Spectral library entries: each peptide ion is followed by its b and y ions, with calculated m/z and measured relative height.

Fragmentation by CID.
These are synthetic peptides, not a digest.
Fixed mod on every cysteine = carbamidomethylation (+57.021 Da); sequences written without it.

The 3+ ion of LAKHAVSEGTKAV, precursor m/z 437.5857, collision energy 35
157.115 30 = b(3)++
185.128 40 = b(2)
189.123 40 = y(2)
261.163 20 = b(5)++
310.698 300 = b(6)++
313.223 20 = b(3)
317.218 20 = y(3)
346.185 90 = y(7)++
354.214 60 = b(7)++
395.719 40 = y(8)++
418.266 150 = y(4)
431.237 999 = y(9)++
475.287 190 = y(5)
499.767 40 = y(10)++
521.319 70 = b(5)
561.817 150 = b(11)++
563.814 190 = y(11)++
597.336 80 = b(12)++
599.333 140 = y(12)++
604.330 60 = y(6)
620.388 130 = b(6)
691.362 230 = y(7)
790.430 10 = y(8)

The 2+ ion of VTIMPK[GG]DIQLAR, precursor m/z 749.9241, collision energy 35
246.156 10 = y(2)
314.207 40 = b(3)
359.240 20 = y(3)
445.248 50 = b(4)
479.277 30 = y(7)++
487.299 60 = y(4)
527.804 999 = y(8)++
593.324 659 = y(9)++
600.383 60 = y(5)
627.350 20 = b(10)++
649.866 120 = y(10)++
700.390 30 = y(11)++
715.410 70 = y(6)
784.439 20 = b(6)
899.466 30 = b(7)
957.548 40 = y(7)
1012.550 30 = b(8)
1054.600 599 = y(8)
1140.608 10 = b(9)
1185.641 90 = y(9)
1253.692 10 = b(10)
1298.725 10 = y(10)
1324.729 20 = b(11)

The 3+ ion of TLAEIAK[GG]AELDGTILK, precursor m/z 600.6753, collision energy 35
187.144 60 = y(3)++
215.139 40 = b(2)
286.176 10 = b(3)
415.219 20 = b(4)
480.274 20 = y(9)++
521.282 10 = b(9)++
528.303 20 = b(5)
531.350 30 = y(5)
577.824 10 = b(10)++
635.338 10 = b(11)++
636.862 90 = y(11)++
646.377 60 = y(6)
693.404 50 = y(12)++
757.925 90 = y(13)++
759.461 60 = y(7)
793.443 999 = y(14)++
827.457 10 = b(15)++
841.478 10 = b(7)
849.985 10 = y(15)++
888.504 20 = y(8)
959.541 20 = y(9)